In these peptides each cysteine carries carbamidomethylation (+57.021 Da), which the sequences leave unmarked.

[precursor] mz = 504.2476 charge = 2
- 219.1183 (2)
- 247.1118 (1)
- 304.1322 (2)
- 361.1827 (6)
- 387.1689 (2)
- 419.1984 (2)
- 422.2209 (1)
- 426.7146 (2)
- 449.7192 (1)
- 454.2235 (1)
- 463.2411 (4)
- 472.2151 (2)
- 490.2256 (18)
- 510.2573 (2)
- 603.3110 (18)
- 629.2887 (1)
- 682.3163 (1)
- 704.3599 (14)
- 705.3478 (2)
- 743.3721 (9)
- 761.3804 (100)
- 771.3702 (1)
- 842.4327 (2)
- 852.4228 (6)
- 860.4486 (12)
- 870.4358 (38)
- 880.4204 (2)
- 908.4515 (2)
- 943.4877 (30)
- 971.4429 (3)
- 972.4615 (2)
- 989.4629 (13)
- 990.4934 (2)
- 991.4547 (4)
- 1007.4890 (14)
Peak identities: {"219.1183": "a2+", "247.1118": "b2+", "304.1322": "b3+", "361.1827": "y3+", "387.1689": "b4-H2O+", "472.2151": "y4-H2O+", "490.2256": "y4+", "603.3110": "y5+", "704.3599": "y6+", "743.3721": "y7-H2O+", "761.3804": "y7+", "842.4327": "y8-H2O+", "860.4486": "y8+", "1007.4890": "precursor+"}
Top hit: M[+15.9949]VGTLEEGR (confidence 0.99)
Theoretical neutral mass: 1006.4753 Da
Explained intensity: 63%
Bonds covered: 6 of 8
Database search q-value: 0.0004
Protein: Capsid and scaffold protein (A0A6M4B771)
Neutral mass: 1006.481 Da

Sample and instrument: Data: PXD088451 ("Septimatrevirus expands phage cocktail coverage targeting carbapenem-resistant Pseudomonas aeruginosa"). Proteins were digested with trypsin. Recorded on timsTOF HT.